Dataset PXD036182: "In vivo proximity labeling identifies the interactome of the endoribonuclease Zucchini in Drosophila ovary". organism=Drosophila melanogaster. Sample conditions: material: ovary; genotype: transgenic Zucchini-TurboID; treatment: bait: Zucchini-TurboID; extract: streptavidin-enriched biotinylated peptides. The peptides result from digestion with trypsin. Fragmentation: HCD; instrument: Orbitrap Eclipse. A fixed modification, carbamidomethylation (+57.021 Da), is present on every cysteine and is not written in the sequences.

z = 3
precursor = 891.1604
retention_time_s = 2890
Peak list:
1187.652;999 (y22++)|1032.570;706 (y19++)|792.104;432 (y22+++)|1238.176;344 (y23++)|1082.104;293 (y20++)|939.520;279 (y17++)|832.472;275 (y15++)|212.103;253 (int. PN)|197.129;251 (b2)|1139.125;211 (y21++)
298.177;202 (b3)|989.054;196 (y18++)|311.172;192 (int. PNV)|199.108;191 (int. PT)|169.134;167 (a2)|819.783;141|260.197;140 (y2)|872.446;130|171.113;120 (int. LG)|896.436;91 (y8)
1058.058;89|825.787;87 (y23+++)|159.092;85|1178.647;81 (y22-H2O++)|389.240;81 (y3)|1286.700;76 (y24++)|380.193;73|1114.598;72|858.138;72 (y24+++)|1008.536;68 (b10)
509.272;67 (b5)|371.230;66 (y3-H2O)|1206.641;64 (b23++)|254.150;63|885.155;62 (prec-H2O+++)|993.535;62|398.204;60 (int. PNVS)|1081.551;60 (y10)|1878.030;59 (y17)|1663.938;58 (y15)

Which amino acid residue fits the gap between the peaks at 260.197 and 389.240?
Taking the difference yields 129.043, in agreement with glutamate (E), residue mass 129.043.

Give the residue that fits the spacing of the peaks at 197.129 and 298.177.
With a residue mass of 101.048, threonine (T) matches the gap of 101.048.

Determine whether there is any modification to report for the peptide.
No, nothing to report.

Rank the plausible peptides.
VPTPNVSVVDLTVRLGKGATYDEIK
P(correct): 0.99